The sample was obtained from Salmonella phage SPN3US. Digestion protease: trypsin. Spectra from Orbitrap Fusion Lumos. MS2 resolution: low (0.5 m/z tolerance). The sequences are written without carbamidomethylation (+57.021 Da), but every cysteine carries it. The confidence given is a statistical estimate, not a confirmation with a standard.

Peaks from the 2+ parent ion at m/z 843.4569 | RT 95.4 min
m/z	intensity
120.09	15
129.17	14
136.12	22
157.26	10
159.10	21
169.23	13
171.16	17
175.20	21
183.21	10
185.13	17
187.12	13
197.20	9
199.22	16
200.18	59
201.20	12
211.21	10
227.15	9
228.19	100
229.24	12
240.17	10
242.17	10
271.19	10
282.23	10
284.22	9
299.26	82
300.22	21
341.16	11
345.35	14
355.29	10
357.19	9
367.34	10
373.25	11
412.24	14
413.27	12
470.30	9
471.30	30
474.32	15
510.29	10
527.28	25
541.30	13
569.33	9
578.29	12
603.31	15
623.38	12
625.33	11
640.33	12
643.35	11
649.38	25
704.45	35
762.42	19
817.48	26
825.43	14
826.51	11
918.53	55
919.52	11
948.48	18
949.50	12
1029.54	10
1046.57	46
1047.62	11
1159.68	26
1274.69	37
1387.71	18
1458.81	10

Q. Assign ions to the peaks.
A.
175.20 y1 +R
345.35 y3 +AV
474.32 y4 +E
603.31 y5 +E
704.45 y6 +T
817.48 y7 +L
918.53 y8 +T
1046.57 y9 +Q
1159.68 y10 +L
1274.69 y11 +D
1387.71 y12 +L
1458.81 y13 +A
228.19 b2 +NL
299.26 b3 +A
412.24 b4 +L
527.28 b5 +D
640.33 b6 +L
1029.54 y9-NH3
211.21 b2-NH3
282.23 b3-NH3
510.29 b5-NH3
623.38 b6-NH3
200.18 a2
271.19 a3
919.52 y8 M+1
1047.62 y9 M+1

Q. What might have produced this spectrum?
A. NLALDLQTLTEEAVR, 0.99